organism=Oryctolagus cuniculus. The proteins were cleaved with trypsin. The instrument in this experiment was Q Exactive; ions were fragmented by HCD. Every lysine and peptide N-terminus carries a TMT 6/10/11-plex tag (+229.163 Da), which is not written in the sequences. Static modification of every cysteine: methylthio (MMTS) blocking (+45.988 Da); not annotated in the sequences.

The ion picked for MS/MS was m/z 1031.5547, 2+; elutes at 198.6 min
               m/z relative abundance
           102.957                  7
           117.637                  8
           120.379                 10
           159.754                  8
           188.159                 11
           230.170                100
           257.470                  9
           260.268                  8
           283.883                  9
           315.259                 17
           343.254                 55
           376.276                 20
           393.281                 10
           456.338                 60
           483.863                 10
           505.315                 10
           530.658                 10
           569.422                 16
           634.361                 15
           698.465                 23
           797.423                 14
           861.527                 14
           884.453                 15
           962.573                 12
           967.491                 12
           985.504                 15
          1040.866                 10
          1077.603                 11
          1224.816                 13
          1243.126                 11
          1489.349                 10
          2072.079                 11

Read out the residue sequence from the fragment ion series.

With m/z 1031.5547 and charge 2+, the precursor has a neutral mass of 2061.095 Da.

y ladder from the C-terminus, baseline water + proton = 19.018:
y1 376.276: +357.258 = K(+229.16)
y2 505.315: +129.039 = E
y3 634.361: +129.046 = E
y4 797.423: +163.062 = Y
y5 884.453: +87.030 = S
y6 985.504: +101.051 = T
Step from the final y ion to the whole peptide (MH+): 1076.60 = a gap, not read here

b series, read from the N-terminus, starting from a proton (1.007):
b1 343.254: +342.247 = L/I with the terminal +229.16
b2 456.338: +113.084 = L/I
b3 569.422: +113.084 = L/I
b4 698.465: +129.043 = E
b5 861.527: +163.062 = Y
b6 962.573: +101.046 = T
b7 1077.603: +115.030 = D

Matched peptide: LLLEYTDTSYEEK. Calculated mass: 2061.092 Da. These steps cannot tell L from I.

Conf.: near certain
Fragment annotation:
y1: 376.276
y2: 505.315
y3: 634.361
y4: 797.423
y5: 884.453
y6: 985.504
b1: 343.254
b2: 456.338
b3: 569.422
b4: 698.465
b5: 861.527
b6: 962.573
b7: 1077.603
y6-H2O: 967.491
a1: 315.259
intact tag: 230.170